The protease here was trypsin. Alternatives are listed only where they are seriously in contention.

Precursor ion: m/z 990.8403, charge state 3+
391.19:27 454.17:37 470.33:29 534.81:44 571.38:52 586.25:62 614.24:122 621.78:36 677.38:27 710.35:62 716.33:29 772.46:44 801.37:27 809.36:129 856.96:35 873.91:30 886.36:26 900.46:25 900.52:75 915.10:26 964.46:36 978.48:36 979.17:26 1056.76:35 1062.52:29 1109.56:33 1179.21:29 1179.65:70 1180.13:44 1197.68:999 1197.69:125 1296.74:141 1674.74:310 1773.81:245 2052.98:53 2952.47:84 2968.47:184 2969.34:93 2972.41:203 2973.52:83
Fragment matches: 470.33 y4+; 571.38 y5+; 772.46 y7+; 900.52 y9+; 1197.69 y12+; 1296.74 y13+; 677.38 y14++; 614.24 b5+; 1674.74 b15+; 1773.81 b16+; 1179.65 y12-H2O+; 2052.98 b19-H2O+; 586.25 a5+
Candidates, best first:
* YYTGEPVTFTTDEIGVPTVGANSTPLIK 90%
Formula: C135H208N30O45
Error: +2.7 ppm
Measured neutral mass: 2969.499 Da